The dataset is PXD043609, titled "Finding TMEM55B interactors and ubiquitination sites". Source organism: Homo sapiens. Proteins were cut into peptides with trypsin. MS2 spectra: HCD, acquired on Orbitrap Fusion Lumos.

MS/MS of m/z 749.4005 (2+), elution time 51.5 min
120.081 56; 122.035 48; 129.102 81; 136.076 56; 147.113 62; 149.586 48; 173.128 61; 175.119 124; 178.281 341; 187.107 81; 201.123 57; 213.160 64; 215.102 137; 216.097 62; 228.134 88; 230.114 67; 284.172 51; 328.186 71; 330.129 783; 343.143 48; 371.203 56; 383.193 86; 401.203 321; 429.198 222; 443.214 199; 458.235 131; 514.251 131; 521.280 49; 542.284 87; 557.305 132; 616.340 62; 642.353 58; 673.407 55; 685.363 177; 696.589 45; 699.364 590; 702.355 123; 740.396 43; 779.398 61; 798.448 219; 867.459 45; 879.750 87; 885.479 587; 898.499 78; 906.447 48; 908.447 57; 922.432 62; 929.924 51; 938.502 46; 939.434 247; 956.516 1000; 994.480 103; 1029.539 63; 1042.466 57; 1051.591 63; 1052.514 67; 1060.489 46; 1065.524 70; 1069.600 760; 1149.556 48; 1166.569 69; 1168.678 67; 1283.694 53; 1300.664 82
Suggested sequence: VDDVLASLQVSSHK
Confidence in the match: confident, 99%
Close rivals: none
Elemental formula: C64H108N18O23 | Theoretical neutral mass: 1496.7835 Da | Precursor mass error: +2.0 ppm | Explained intensity: 63% | Cleavages seen: 12 of 13 | Protein: SEC14-like protein 1 (SEC14L1, Q92503) | Protein positions: 652-665 | Neutral mass: 1496.786 Da
Marked peaks:
120.081 56 = unknown; 122.035 48 = unknown; 129.102 81 = y1-H2O; 136.076 56 = unknown; 147.113 62 = y1; 149.586 48 = unknown; 173.128 61 = internal SL-CO; 175.119 124 = unknown; 178.281 341 = unknown; 187.107 81 = a2; 201.123 57 = internal SL; 213.160 64 = internal VL; 215.102 137 = b2; 216.097 62 = unknown; 228.134 88 = internal QV; 230.114 67 = unknown; 284.172 51 = y2; 328.186 71 = internal DVL; 330.129 783 = b3; 343.143 48 = unknown; 371.203 56 = y3; 383.193 86 = unknown; 401.203 321 = a4; 429.198 222 = b4; 443.214 199 = internal DDVL; 458.235 131 = y4; 514.251 131 = unknown; 521.280 49 = unknown; 542.284 87 = b5; 557.305 132 = y5; 616.340 62 = unknown; 642.353 58 = y12^2+; 673.407 55 = unknown; 685.363 177 = y6; 696.589 45 = unknown; 699.364 590 = unknown; 702.355 123 = unknown; 740.396 43 = precursor-H2O^2+; 779.398 61 = unknown; 798.448 219 = y7; 867.459 45 = unknown; 879.750 87 = unknown; 885.479 587 = y8; 898.499 78 = unknown; 906.447 48 = unknown; 908.447 57 = unknown; 922.432 62 = unknown; 929.924 51 = unknown; 938.502 46 = y9-H2O; 939.434 247 = unknown; 956.516 1000 = y9; 994.480 103 = unknown; 1029.539 63 = unknown; 1042.466 57 = unknown; 1051.591 63 = y10-H2O; 1052.514 67 = unknown; 1060.489 46 = unknown; 1065.524 70 = unknown; 1069.600 760 = y10; 1149.556 48 = unknown; 1166.569 69 = unknown; 1168.678 67 = y11; 1283.694 53 = y12; 1300.664 82 = unknown